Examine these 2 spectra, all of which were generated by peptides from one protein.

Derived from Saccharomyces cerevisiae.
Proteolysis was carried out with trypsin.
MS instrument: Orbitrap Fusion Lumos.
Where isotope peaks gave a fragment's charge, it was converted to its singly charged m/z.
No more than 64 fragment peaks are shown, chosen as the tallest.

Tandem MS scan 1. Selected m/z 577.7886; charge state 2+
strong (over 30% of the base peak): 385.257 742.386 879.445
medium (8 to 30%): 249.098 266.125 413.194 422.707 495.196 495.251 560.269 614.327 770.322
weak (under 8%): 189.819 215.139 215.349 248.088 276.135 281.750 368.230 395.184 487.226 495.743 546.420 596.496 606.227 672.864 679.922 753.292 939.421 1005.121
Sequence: FQHQNDPLR (very strong, 99%)
Explained peaks:
* 266.125 = QH internal
* 276.135 = b2
* 368.230 = y3-NH3
* 385.257 = y3
* 395.184 = b3-H2O
* 413.194 = b3
* 495.196 = HQND internal
* 495.251 = y8-H2O²⁺
* 495.743 = y8-NH3²⁺
* 614.327 = y5
* 742.386 = y6
* 753.292 = b6-NH3
* 770.322 = b6
* 879.445 = y7

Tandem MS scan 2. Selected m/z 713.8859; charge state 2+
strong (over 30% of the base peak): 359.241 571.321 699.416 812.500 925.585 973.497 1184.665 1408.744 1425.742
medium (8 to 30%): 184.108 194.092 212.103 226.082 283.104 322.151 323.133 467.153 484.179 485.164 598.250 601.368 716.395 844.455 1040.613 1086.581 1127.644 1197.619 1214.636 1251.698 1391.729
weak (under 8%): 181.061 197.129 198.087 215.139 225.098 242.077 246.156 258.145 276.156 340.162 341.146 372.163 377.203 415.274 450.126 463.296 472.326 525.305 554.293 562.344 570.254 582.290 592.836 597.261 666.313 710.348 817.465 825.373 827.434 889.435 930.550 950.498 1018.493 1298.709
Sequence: QNGSDLIKPDAIR (very strong, 99%)
Explained peaks:
* 225.098 = b2-H2O
* 226.082 = b2-NH3
* 283.104 = b3-NH3
* 359.241 = y3
* 463.296 = y8²⁺
* 484.179 = b5-H2O
* 485.164 = b5-NH3
* 554.293 = y5-NH3
* 571.321 = y5
* 592.836 = y11²⁺
* 597.261 = b6-H2O
* 598.250 = b6-NH3
* 699.416 = y6
* 710.348 = b7-H2O
* 812.500 = y7
* 925.585 = y8
* 1040.613 = y9
* 1127.644 = y10
* 1184.665 = y11
* 1298.709 = y12

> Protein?
Coatomer subunit gamma (SEC21, P32074).

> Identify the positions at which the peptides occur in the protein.
FQHQNDPLR (74-82), QNGSDLIKPDAIR (111-123).

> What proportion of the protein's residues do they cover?
Coverage = 22/935 residues = 2%.